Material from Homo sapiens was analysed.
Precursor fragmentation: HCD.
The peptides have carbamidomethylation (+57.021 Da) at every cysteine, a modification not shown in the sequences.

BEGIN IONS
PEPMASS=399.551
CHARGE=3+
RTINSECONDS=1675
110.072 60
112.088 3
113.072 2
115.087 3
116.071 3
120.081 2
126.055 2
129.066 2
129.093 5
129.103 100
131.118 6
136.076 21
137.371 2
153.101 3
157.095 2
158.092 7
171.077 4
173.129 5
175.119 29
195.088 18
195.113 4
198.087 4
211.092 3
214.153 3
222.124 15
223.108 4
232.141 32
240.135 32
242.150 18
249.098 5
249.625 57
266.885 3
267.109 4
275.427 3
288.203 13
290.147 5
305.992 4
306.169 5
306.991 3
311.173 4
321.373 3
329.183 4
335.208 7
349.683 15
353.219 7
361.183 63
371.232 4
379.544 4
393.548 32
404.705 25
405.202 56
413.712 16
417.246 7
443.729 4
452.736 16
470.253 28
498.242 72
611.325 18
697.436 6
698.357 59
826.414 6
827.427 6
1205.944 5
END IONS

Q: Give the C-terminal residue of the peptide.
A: Arginine, R.

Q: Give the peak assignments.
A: 175.119 is y1, 232.141 is y2, 361.183 is y3, 498.242 is y4, 249.625 is y4++, 611.325 is y5, 306.169 is y5++, 698.357 is y6, 349.683 is y6++, 826.414 is y7, 413.712 is y7++, 470.253 is y8++, 371.232 is b3, 158.092 is y1-NH3, 404.705 is y7-H2O++, 405.202 is y7-NH3++, 240.135 is b2-H2O, 353.219 is b3-H2O, 393.548 is p-H2O+++, 214.153 is internal-LQ-CO, 242.150 is internal-LQ, 249.098 is internal-HE-H2O, 267.109 is internal-HE, 311.173 is internal-LQS-H2O, 329.183 is internal-LQS, 110.072 is imm H, 112.088 is imm R-NH3

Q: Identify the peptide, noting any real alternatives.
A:
- EKLQSLHEGR, near certain, 99%

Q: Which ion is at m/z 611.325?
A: Ion: y5. m/z: 611.325. Corresponds to the last 5 residues (LHEGR), charge 1+.